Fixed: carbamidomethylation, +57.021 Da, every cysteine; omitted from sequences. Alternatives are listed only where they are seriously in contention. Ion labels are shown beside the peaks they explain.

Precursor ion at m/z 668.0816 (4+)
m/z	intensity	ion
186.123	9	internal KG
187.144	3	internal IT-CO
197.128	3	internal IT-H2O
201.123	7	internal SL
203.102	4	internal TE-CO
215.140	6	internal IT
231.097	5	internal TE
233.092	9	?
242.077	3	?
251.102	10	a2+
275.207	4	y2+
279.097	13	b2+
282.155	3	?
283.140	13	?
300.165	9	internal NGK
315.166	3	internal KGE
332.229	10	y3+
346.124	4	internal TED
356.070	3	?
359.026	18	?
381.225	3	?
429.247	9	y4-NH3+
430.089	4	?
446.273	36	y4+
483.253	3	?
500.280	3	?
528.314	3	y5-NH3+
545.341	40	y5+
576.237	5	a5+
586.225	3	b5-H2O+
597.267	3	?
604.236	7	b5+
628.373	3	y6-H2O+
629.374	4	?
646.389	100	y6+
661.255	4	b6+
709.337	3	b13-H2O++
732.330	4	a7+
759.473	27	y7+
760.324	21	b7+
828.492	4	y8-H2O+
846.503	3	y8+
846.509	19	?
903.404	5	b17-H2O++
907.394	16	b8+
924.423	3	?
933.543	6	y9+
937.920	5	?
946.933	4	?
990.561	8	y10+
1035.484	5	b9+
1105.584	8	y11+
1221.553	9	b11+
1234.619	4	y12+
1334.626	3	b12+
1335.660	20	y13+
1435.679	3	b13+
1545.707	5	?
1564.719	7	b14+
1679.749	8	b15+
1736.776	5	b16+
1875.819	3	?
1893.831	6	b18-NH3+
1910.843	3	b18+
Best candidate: YDSTHGVFKGEITEDGSSLTVNGKK
ID confidence: high, 99%
Calculated mass: 2668.2980 Da
Mass error: -0.3 ppm
Cleavages seen: 19 of 24
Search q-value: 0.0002
Precursor neutral mass: 2668.297 Da
Stretches of unproven order: Y1-D2, S3-H5, G10-E11

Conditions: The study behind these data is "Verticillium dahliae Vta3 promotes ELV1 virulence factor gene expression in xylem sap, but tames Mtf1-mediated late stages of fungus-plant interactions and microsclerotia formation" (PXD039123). Origin (species): Verticillium dahliae JR2. Mycelium grown 5 days in potato dextrose medium; protein extraction, GFP-Trap agarose pull-down, chloroform-methanol extraction, trypsin digest with RapiGest, StageTip cleanup; nanoLC-MS/MS on Q Exactive HF (HCD), MaxQuant/Perseus label-free analysis. Experimental condition: strain: JR2; material: mycelium; medium: potato dextrose medium; time: 5 days growth; extract: GFP-Trap pull-down eluate. The enzyme used for digestion was trypsin. The data come from Q Exactive HF. Where isotope peaks gave a fragment's charge, it was converted to its singly charged m/z.